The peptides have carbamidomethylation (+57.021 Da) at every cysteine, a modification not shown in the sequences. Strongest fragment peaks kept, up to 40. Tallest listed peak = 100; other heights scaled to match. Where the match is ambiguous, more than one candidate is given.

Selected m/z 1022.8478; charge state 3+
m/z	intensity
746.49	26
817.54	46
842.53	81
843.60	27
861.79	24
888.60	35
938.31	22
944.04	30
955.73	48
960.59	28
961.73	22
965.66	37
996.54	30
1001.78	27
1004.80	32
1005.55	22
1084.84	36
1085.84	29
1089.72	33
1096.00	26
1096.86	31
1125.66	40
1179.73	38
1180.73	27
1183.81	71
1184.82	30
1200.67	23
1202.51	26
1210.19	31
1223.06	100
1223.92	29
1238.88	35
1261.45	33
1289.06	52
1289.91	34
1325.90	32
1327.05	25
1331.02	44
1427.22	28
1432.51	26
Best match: AAAYNMPGVTVDGKDILAVYQAAEEAIER picked at isotope +1
Match confidence: low, 45%
Other contenders: AAAYNMPGVTVDGKDILAVYQ(deam)AAEEAIER [very low, 25%]; AAAYN(deam)MPGVTVDGKDILAVYQAAEEAIER [very low, 5%]
Precursor neutral mass: 3065.522 Da (M+1 peak)
Fragment assignments, taking the likeliest candidate: 1223.06: y23²⁺, 817.54: y7, 1179.73: y10, 888.60: y8, 1089.72: b21²⁺, 944.04: b19²⁺, 1180.73: y10 13C, 746.49: y6, 1096.00: y20²⁺

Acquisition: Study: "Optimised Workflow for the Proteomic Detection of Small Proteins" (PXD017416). The biological material was derived from Bacillus subtilis subsp. subtilis str. 168. Sample conditions: strain: 168 trp+; material: cells (intracellular proteins); extract: Arg-C digest; method: LTQ Orbitrap Elite, CID. Fragmentation was carried out by CID. Fragment masses are of low resolution, good to about 0.5 m/z.